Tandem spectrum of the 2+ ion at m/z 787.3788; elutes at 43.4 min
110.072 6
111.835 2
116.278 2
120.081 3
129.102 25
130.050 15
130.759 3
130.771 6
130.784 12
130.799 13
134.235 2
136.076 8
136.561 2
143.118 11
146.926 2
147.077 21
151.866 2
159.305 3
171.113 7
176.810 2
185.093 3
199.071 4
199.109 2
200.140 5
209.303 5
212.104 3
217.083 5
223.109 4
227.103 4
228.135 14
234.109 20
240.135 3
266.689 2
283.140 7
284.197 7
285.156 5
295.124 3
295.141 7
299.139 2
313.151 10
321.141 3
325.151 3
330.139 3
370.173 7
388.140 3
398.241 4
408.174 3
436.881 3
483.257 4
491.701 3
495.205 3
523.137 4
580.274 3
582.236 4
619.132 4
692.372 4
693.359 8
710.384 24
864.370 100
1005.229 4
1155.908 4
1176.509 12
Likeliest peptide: GILNPSQPGQSSSSSQ [0.99]
Precursor mass error: +3.2 ppm
Share of listed intensity explained: 65%
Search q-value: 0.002
Measured neutral mass: 1572.743 Da
Order not shown by the fragments: G1-I2, P5-Q7, P8-Q10
Assigned peaks: 130.050 [y1-NH3], 143.118 [a2], 147.077 [y1], 171.113 [b2], 185.093 [PS internal], 200.140 [LN-CO internal], 212.104 [NP internal], 217.083 [y2-NH3], 228.135 [LN internal], 234.109 [y2], 283.140 [QPG internal], 284.197 [b3], 295.141 [PSQ-H2O internal], 313.151 [PSQ internal], 321.141 [y3], 370.173 [SQPG internal], 398.241 [b4], 408.174 [y4], 495.205 [y5], 582.236 [y6], 692.372 [b7-H2O], 693.359 [b7-NH3], 710.384 [b7], 864.370 [y9], 1176.509 [y12]

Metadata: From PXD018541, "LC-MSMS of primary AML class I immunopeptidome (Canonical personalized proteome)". Sample species: Homo sapiens. The sample: material: leukemic blasts; clinical group: acute myeloid leukemia; extract: MHC class I peptides. Note that the peptides were measured with no protease digestion. Instrument = Q Exactive HF.